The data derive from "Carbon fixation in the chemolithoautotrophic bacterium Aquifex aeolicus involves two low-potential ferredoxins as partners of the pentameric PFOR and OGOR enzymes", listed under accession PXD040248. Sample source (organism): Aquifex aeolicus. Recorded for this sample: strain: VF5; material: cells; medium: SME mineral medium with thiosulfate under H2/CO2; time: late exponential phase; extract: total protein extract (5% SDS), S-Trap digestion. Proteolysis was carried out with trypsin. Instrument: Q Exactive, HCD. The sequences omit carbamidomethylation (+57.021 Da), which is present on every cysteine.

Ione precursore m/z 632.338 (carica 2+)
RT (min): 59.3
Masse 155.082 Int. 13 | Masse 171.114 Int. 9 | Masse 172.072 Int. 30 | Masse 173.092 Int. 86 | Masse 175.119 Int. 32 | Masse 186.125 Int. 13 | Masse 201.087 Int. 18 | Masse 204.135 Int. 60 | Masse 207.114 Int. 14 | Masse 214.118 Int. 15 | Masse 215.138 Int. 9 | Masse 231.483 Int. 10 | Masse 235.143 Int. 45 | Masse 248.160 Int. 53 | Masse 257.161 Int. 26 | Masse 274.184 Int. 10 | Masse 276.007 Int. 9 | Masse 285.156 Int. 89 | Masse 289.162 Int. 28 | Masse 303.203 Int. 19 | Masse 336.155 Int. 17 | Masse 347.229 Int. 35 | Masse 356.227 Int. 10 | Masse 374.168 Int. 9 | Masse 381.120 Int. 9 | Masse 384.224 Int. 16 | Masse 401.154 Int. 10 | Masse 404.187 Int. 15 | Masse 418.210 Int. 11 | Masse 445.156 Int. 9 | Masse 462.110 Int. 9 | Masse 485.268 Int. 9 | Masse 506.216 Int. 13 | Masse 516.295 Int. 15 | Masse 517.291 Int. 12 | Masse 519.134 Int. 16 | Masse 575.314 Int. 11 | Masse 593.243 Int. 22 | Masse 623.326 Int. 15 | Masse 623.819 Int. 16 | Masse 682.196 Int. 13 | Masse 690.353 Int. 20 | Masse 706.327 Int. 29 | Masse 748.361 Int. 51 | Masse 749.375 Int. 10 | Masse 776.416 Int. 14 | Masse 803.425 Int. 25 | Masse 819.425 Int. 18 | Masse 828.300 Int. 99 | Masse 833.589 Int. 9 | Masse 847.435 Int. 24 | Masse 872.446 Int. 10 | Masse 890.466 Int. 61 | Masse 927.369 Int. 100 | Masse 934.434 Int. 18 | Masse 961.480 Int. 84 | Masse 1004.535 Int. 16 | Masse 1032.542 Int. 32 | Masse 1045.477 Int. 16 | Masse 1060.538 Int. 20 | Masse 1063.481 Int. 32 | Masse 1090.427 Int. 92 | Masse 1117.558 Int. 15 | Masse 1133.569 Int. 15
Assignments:
186.125	y(2)-H2O
204.135	y(2)
303.203	y(3)
623.326	p-H2O^2
623.819	p-NH3^2
748.361	b(6)
847.435	b(7)
961.480	b(8)
1032.542	a(9)
1060.538	b(9)
1117.558	b(10)
Leading candidate: REYGIEVNVGK
Est. probability: 98%
Lower-ranked matches: none close
Calculated monoisotopic mass: 1262.6619 Da; Matched intensity: 21%; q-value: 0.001; Observed mass: 1262.661 Da